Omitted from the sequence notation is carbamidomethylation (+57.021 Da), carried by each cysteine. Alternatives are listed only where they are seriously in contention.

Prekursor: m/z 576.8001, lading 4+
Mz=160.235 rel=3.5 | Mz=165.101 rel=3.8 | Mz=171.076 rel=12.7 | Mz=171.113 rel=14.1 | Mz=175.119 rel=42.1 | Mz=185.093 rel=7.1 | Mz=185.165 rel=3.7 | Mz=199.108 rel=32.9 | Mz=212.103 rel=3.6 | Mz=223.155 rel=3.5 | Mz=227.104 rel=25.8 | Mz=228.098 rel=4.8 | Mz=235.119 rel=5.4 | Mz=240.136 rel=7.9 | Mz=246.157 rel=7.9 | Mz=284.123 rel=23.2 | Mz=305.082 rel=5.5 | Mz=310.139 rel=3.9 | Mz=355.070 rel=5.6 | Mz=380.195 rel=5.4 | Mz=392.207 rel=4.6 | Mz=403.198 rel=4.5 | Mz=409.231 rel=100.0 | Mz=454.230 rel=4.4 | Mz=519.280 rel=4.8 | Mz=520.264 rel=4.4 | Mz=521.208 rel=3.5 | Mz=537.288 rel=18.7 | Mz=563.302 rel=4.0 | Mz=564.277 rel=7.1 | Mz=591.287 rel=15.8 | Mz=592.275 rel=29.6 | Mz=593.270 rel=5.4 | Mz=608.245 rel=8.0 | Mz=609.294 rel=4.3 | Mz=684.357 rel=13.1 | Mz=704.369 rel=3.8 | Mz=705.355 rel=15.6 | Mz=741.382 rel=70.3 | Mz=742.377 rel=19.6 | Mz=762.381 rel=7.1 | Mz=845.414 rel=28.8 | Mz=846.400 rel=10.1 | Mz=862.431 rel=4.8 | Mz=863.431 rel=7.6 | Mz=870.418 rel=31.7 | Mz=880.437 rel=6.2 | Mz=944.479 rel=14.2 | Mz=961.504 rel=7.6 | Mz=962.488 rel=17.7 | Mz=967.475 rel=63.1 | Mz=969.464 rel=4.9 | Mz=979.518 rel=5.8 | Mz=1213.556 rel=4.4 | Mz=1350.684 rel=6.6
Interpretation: QTLEHIGTVIGSTPEGFQPHR
Confidence: 0.99
Modified residues: none | Chemical formula: C101H158N30O32 | Calculated monoisotopic mass: 2303.1658 Da | Precursor mass error: +2.4 ppm | Explained intensity: 76% | Bond coverage: 10 of 20 | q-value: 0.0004 | Organism: Sordaria macrospora | Measured neutral mass: 2303.171 Da | Order not fixed by the main ion series: Q1-H5, I6-T8, I10-T13, P19-H20
Peak annotations:
- y3, 409.231
- y6, 741.382
- y8, 967.475
- y1, 175.119
- internal TP, 199.108
- y7, 870.418
- b5-NH3, 592.275
- internal PE, 227.104
- internal PEG, 284.123
- y4, 537.288
- b9-NH3, 962.488
- b5-H2O, 591.287
- b6-NH3, 705.355
- internal IG, 171.113
- y5, 684.357
- b8-NH3, 863.431
- b9-H2O, 961.504
- b7-NH3, 762.381
- b8, 880.437
- b9, 979.518
- internal LEH, 380.195
- internal PH, 235.119
- b8-H2O, 862.431
- y4-H2O, 519.280
- y3-NH3, 392.207
- y4-NH3, 520.264
- b4-H2O, 454.230
- b5, 609.294
- b6-H2O, 704.369
- b2-H2O, 212.103

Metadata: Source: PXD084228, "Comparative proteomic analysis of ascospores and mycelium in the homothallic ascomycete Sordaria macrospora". Biological source: Sordaria macrospora. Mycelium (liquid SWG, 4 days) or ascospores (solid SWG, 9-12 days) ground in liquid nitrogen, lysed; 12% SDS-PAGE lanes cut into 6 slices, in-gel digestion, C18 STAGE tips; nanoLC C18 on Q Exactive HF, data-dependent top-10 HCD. Conditions of this sample: genotype: wild type; medium: SWG medium. The proteins underwent trypsin digestion. Peptides were fragmented with HCD and the spectra were recorded on Q Exactive HF.